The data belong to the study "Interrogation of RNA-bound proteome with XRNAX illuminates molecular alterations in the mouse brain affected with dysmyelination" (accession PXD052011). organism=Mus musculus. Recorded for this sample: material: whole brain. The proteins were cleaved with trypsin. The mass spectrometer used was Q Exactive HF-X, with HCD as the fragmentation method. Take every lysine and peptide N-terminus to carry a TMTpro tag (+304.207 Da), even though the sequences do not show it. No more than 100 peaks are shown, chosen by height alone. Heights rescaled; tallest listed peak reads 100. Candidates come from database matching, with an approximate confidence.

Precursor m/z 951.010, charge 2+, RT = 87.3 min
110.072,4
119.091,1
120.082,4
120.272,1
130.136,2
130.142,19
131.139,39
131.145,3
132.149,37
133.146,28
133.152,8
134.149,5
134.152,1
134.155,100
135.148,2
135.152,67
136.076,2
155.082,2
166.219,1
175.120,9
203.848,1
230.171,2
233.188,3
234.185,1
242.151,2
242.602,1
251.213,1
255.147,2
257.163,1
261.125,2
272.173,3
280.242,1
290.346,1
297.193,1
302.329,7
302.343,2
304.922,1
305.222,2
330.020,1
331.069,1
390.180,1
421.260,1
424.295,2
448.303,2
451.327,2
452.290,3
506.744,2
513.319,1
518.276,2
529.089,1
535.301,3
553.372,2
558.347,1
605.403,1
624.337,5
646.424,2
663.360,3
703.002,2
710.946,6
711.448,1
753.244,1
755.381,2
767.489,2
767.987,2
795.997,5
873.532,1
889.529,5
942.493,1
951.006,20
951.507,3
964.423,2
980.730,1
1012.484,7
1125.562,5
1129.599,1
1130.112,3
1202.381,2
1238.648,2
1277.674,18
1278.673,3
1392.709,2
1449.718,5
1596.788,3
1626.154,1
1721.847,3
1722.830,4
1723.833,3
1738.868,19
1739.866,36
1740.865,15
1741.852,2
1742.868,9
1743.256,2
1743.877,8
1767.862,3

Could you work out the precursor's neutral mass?
Result 1900.005 Da; calc: (m/z − 1.00728) × 2.

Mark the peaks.
m/z 175.120: y1 +R
m/z 421.260: y3 +FV
m/z 535.301: y4 +N
m/z 663.360: y5 +Q
m/z 889.529: y7 +II
m/z 1277.674: y10 +MQE
m/z 1392.709: y11 +D
m/z 1449.718: y12 +G
m/z 452.290: b1 +F
m/z 624.337: b3 +GD
m/z 755.381: b4 +M
m/z 1012.484: b6 +QE
m/z 1125.562: b7 +I
m/z 1238.648: b8 +I
m/z 257.163: y2-NH3
m/z 518.276: y4-NH3
m/z 1129.599: y9-NH3
m/z 424.295: a1
m/z 942.493: precursor-NH3++
m/z 951.006: precursor++
m/z 390.180: internal-QNF
m/z 120.082: imm F
m/z 130.136: reporter
m/z 130.142: reporter
m/z 131.139: reporter
m/z 131.145: reporter
m/z 132.149: reporter
m/z 133.146: reporter
m/z 133.152: reporter
m/z 134.149: reporter
m/z 134.152: reporter
m/z 134.155: reporter
m/z 135.148: reporter
m/z 135.152: reporter
m/z 951.507: precursor++ isotope
m/z 1278.673: y10 isotope

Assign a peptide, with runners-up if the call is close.
FGDMQEIIQNFVR
Probability correct: 0.99
Alternatives: none close